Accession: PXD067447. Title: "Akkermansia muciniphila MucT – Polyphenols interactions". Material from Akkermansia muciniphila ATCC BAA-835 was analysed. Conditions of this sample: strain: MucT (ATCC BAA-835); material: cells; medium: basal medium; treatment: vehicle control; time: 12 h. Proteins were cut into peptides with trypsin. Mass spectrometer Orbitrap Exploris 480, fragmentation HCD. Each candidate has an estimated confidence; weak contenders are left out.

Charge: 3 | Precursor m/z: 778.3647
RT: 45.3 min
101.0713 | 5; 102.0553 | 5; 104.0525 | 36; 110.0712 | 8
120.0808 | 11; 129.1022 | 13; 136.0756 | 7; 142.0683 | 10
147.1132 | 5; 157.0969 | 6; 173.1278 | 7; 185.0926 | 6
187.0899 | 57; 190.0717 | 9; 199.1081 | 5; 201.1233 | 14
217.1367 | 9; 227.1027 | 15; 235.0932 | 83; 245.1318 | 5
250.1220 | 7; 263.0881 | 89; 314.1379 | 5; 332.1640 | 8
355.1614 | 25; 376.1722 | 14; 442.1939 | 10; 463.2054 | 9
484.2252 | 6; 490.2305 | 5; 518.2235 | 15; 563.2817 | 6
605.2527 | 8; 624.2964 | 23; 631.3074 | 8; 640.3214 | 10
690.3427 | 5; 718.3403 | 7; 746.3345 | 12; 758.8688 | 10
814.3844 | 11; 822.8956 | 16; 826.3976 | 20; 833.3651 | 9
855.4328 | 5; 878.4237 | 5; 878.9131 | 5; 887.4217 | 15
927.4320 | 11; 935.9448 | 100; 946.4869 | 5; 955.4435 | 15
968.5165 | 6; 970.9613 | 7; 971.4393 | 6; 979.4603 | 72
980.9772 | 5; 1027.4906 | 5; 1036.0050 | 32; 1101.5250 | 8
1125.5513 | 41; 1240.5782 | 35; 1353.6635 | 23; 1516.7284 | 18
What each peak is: 147.1132 (y1 +K); 250.1220 (y2 +C); 484.2252 (y4 +YA); 640.3214 (y5 +R); 826.3976 (y6 +W); 955.4435 (y7 +E); 1125.5513 (y9 +GL); 563.2817 (y9++); 1240.5782 (y10 +D); 1353.6635 (y11 +I); 1516.7284 (y12 +Y); 758.8688 (y12++); 822.8956 (y13++ +Q); 887.4217 (y14++ +E); 935.9448 (y15++ +P); 979.4603 (y16++ +S); 1036.0050 (y17++ +I); 1101.5250 (y18++ +M); 263.0881 (b2 +MM); 376.1722 (b3 +I); 463.2054 (b4 +S); 129.1022 (y1-H2O); 814.3844 (y13-NH3++); 878.9131 (y14-NH3++); 927.4320 (y15-NH3++); 1027.4906 (y17-NH3++); 235.0932 (a2); 157.0969 (int. SP-CO); 173.1278 (int. IS-CO); 185.0926 (int. SP); 199.1081 (int. PE-CO); 201.1233 (int. IS); 217.1367 (int. MI-CO); 227.1027 (int. PE); 245.1318 (int. MI); 314.1379 (int. SPE); 332.1640 (int. MIS); 355.1614 (int. PEQ); 442.1939 (int. SPEQ); 518.2235 (int. PEQY); 631.3074 (int. PEQYI); 746.3345 (int. PEQYID); 101.0713 (Imm-Q); 102.0553 (Imm-E); 104.0525 (Imm-M); 136.0756 (Imm-Y)
Assignment: MMISPEQYIDGLEWRYACK
Probability correct: 0.99
Calculated monoisotopic mass: 2332.0690 Da | Precursor error: +1.4 ppm | Share of listed intensity explained: 82% | Backbone bonds with an ion: 16 of 18